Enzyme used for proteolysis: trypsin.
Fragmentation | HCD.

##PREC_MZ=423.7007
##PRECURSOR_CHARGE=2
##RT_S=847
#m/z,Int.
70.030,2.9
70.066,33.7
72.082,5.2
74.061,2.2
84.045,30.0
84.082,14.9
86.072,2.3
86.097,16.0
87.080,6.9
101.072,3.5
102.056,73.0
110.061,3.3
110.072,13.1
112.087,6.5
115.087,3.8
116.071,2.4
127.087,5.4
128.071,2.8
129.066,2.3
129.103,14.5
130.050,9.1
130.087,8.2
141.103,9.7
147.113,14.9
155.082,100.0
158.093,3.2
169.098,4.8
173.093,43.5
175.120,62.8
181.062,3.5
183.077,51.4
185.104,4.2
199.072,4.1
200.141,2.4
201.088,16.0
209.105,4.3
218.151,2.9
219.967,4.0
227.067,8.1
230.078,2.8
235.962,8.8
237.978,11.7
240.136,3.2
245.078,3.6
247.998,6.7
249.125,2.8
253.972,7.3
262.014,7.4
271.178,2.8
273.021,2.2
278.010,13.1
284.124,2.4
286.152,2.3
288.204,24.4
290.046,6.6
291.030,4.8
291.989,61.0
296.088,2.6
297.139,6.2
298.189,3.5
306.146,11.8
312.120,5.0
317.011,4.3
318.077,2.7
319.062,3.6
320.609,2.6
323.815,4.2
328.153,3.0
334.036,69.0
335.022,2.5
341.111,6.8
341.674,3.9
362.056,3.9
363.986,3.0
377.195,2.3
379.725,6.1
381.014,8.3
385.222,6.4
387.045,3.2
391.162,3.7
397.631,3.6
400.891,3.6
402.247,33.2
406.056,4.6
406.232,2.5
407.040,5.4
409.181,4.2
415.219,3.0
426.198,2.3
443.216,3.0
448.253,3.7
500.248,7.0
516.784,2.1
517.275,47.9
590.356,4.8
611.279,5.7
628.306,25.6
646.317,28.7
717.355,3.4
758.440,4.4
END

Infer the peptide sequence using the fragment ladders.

Precursor m/z = 423.7007, charge = 2+, neutral mass = 845.387 Da.

Reading from the C-terminal end, the y series starts at water plus a proton (19.018):
y1 175.120: +156.102 = R
y2 288.204: +113.084 = L/I
y3 402.247: +114.043 = N
y4 517.275: +115.028 = D
y5 646.317: +129.042 = E
y6 717.355: +71.038 = A
Remainder from the last y ion to MH+: 129.04 = E

EAEDNIR is the matched peptide, and its calculated mass is 845.388 Da. These steps cannot tell L from I.

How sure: 99%
Ion assignments:
102.056 a1
175.120 y1
183.077 b2-18
517.275 y4
173.093 a2
402.247 y3
84.045 immonium E-18
646.317 y5
628.306 y5-18
288.204 y2
201.088 b2
86.097 immonium L/I
500.248 y4-17
112.087 immonium R-17
385.222 y3-17
312.120 b3-18
717.355 y6
158.093 y1-17
271.178 y2-17